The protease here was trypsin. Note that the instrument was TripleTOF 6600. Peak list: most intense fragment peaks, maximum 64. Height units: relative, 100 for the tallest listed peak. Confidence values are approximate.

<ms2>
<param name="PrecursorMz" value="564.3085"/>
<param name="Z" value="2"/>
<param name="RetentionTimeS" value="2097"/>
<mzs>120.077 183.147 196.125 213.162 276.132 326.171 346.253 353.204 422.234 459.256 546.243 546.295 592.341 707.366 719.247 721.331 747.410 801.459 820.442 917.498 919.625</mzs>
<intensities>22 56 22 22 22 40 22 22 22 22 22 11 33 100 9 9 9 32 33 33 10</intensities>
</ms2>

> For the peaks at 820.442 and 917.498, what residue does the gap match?
Gap 97.056: proline (P), residue mass 97.053.

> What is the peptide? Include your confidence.
[Gln->pyro-Glu]-QVPIDAVFQK - very high, 99%

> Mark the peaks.
120.077,Imm-F
276.132,int(FQ)
422.234,y3
459.256,y8 2+
592.341,y5
707.366,y6
820.442,y7
917.498,y8

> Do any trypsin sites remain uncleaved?
None.

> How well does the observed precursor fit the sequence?
The error is +0.2 ppm, given a calculated m/z of 564.3084.